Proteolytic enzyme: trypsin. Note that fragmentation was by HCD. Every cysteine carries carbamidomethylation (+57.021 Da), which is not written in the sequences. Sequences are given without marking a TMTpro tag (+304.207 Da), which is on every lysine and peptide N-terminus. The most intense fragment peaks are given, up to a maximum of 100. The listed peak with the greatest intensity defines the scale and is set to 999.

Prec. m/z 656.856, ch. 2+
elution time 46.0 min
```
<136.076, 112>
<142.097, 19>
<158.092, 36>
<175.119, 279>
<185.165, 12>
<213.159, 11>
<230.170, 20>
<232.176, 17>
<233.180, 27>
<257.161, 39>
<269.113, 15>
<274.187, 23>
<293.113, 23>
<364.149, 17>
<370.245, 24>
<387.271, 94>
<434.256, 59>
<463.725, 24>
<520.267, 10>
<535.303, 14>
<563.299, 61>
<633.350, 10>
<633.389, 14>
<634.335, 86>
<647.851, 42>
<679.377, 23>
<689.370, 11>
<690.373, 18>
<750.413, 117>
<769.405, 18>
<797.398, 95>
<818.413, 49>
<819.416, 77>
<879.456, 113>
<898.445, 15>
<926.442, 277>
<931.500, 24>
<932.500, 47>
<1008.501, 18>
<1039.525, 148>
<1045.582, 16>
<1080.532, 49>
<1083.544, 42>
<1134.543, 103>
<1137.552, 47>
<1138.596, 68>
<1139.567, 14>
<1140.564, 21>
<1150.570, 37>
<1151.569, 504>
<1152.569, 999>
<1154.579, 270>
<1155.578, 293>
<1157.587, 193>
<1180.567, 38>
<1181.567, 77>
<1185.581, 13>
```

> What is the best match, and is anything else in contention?
EEAYELVR - 99%

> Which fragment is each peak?
136.08 is imm Y; 158.09 is y1-NH3; 175.12 is y1; 257.16 is y2-NH3; 274.19 is y2; 364.15 is EAY internal; 370.25 is y3-NH3; 387.27 is y3; 434.26 is b1; 535.30 is a2; 563.30 is b2; 634.34 is b3; 647.85 is parent-H2O 2+; 679.38 is y5; 750.41 is y6; 769.41 is a4; 797.40 is b4; 879.46 is y7; 898.45 is a5; 926.44 is b5; 1039.53 is b6; 1138.60 is b7

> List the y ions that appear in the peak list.
y1, y2, y3, y5, y6 and y7.